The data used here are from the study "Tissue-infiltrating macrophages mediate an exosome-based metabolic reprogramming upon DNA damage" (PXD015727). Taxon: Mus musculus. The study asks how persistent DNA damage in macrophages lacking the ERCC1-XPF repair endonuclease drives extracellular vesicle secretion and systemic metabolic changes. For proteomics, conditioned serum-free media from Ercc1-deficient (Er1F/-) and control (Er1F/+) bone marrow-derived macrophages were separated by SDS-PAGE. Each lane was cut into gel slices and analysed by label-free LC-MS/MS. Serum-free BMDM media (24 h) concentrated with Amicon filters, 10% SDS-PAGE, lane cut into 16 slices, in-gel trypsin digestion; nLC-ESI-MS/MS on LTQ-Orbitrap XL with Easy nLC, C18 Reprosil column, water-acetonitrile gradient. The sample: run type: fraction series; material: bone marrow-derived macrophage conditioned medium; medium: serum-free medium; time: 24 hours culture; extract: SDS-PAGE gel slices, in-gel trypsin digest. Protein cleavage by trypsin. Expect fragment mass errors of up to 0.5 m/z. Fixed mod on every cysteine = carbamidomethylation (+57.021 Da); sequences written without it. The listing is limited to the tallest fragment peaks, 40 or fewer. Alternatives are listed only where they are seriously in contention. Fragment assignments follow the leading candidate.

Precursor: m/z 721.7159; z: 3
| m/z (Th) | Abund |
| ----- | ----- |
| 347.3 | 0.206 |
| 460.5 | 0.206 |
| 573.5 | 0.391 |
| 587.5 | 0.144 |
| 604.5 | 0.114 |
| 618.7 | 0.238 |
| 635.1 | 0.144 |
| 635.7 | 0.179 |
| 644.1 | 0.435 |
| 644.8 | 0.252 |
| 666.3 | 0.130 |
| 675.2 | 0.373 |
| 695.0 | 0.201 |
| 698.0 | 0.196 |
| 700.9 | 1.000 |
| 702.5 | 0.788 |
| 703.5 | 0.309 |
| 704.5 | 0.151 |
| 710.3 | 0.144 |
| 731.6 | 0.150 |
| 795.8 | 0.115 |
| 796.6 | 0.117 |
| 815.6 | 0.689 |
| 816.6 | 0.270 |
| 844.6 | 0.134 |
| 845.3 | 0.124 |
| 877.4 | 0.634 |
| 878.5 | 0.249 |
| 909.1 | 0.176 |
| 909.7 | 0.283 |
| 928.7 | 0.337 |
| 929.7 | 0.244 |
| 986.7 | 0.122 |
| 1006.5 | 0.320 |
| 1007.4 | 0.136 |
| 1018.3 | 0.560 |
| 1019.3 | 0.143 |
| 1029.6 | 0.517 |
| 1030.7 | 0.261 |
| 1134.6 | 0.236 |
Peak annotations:
y3 or b3	347.3
y4	460.5
y5	573.5
b6	604.5
b12 2+	618.7
y11-H2O 2+	635.1
y11 2+	644.1
b13 2+	675.2
y6	702.5
y6 13C	703.5
b14 2+	731.6
b15 2+	795.8
y7	815.6
y7 13C	816.6
y16 2+	844.6
b9	877.4
b9 13C	878.5
y17 2+ or b17 2+	909.1
y8	928.7
y8 13C	929.7
b10	1006.5
b10 13C	1007.4
y19 2+	1018.3
y9	1029.6
y9 13C	1030.7
b11	1134.6
Best hit: KAM(ox)EGAGTDEKTLIEILATR
Confidence: confident, 99%
Mods: oxidation on M3
Molecular formula: C91H159N25O33S
Precursor error: +0.3 ppm
Share of listed intensity explained: 72%
Neutral mass: 2162.126 Da